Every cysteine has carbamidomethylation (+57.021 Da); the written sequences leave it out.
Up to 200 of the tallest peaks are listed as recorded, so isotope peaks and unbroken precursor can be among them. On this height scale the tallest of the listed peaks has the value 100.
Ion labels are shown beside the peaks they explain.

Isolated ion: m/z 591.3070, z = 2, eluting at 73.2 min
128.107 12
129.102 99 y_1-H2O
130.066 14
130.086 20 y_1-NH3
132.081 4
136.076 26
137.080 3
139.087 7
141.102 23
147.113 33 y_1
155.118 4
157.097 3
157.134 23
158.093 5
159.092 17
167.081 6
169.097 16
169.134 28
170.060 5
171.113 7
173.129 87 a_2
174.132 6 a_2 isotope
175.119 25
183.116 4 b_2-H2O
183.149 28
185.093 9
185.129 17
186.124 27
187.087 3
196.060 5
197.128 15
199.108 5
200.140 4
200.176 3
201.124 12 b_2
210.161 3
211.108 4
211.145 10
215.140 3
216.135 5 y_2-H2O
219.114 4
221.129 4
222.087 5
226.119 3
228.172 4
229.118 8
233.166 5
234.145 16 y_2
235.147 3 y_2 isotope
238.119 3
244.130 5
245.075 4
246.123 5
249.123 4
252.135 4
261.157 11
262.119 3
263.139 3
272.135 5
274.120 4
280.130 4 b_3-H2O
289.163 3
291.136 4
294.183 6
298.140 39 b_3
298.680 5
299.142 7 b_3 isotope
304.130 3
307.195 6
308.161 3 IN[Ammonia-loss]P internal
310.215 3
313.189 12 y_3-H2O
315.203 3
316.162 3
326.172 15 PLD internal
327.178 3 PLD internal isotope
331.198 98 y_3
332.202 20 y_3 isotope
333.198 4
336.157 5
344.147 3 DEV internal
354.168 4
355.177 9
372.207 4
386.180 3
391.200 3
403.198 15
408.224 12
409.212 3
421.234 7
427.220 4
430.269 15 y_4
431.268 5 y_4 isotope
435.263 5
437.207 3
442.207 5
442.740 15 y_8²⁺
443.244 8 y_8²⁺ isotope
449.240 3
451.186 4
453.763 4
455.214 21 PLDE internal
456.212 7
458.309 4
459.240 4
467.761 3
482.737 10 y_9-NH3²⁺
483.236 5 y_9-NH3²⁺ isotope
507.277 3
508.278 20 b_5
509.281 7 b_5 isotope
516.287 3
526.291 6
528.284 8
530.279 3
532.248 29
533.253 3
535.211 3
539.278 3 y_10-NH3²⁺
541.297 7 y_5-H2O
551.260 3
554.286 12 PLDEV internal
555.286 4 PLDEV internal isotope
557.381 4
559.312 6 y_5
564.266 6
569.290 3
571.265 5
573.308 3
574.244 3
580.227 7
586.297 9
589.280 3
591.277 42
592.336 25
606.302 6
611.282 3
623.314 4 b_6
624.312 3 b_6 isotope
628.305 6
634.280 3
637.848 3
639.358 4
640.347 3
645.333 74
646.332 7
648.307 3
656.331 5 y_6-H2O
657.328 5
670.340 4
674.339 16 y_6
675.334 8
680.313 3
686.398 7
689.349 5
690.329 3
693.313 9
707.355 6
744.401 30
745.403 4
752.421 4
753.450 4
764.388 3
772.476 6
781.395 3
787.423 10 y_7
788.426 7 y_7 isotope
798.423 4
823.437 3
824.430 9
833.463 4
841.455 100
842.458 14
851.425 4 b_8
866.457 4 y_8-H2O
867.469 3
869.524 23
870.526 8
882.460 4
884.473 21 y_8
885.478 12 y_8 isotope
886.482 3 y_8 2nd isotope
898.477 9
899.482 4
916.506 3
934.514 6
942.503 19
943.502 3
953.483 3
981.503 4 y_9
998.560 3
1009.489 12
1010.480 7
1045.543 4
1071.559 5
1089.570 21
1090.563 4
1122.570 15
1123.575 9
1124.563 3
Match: SIN[Ammonia-loss]PLDEVPSK (confidence 90%)
Modifications: ammonia loss on N3 | Elemental formula: C52H84N12O19 | Monoisotopic mass: 1180.5976 Da | Explained intensity: 36% | Bond coverage: 9 of 10 | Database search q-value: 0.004 | Precursor neutral mass: 1180.599 Da

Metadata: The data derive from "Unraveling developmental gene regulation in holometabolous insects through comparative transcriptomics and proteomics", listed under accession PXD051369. Organism of origin: Bombyx mori. Sample details: material: whole animal; time: egg, freshly laid (white); stage: egg. Proteins were subjected to digestion with trypsin. Instrument and fragmentation method: Orbitrap Exploris 480, HCD.